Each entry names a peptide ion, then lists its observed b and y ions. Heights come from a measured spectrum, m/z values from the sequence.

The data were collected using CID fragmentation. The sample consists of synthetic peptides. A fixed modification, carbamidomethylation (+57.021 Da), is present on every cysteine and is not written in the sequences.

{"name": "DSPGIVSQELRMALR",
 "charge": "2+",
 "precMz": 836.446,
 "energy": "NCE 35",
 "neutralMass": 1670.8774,
 "ions": [[490.2806,1.0,"y4"],[686.8901,2.0,"y12^2+"],[735.4165,4.0,"y13^2+"],[759.4658,2.0,"y6"],[778.9325,100.0,"y14^2+"],[1497.7729,2.0,"b14"]]}

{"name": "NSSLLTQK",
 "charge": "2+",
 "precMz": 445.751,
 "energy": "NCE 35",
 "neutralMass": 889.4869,
 "ions": [[147.1128,5.4,"y1"],[202.0822,40.2,"b2"],[245.1552,2.2,"y4^2+"],[275.1714,6.5,"y2"],[289.1143,6.5,"b3"],[345.2133,4.3,"y6^2+"],[376.2191,32.6,"y3"],[388.7292,14.1,"y7^2+"],[402.1983,9.8,"b4"],[489.3031,35.9,"y4"],[515.2824,14.1,"b5"],[602.3872,34.8,"y5"],[616.3301,4.3,"b6"],[689.4192,100.0,"y6"],[744.3887,5.4,"b7"],[776.4512,7.6,"y7"]]}

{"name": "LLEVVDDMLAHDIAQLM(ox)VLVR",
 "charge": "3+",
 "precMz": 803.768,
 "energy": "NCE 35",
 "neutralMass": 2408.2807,
 "ions": [[227.1754,1.0,"b2"],[274.1874,20.0,"y2"],[317.1913,1.0,"y5^2+"],[356.2180,6.0,"b3"],[373.7333,3.0,"y6^2+"],[387.2714,12.0,"y3"],[437.7626,3.0,"y7^2+"],[455.2864,10.0,"b4"],[473.2811,10.0,"y8^2+"],[486.3398,19.0,"y4"],[554.3548,7.0,"b5"],[587.3367,5.0,"y10^2+"],[618.8183,13.0,"b11^2+"],[633.3752,22.0,"y5"],[655.8661,13.0,"y11^2+"],[669.3818,10.0,"b6"],[676.3317,67.0,"b12^2+"],[691.3846,45.0,"y12^2+"],[732.8738,13.0,"b13^2+"],[746.4593,20.0,"y6"],[747.9267,48.0,"y13^2+"],[768.3923,20.0,"b14^2+"],[784.4087,18.0,"b7"],[813.4469,5.0,"y14^2+"],[832.4216,18.0,"b15^2+"],[870.9604,8.0,"y15^2+"],[874.5179,17.0,"y7"],[888.9637,26.0,"b16^2+"],[915.4492,4.0,"b8"],[928.4739,28.0,"y16^2+"],[945.5550,27.0,"y8"],[962.4814,31.0,"b17^2+"],[978.0081,50.0,"y17^2+"],[1012.0156,50.0,"b18^2+"],[1027.5422,44.0,"y18^2+"],[1028.5332,37.0,"b9"],[1058.6390,3.0,"y9"],[1068.5576,77.0,"b19^2+"],[1092.0636,100.0,"y19^2+"],[1099.5704,5.0,"b10"],[1118.0918,37.0,"b20^2+"],[1148.6056,3.0,"y20^2+"],[1173.6660,3.0,"y10"],[1236.6293,2.0,"b11"],[1310.7250,2.0,"y11"],[1351.6562,4.0,"b12"],[1464.7402,3.0,"b13"],[1535.7775,3.0,"b14"],[1663.8359,1.0,"b15"],[1776.9200,1.0,"b16"]]}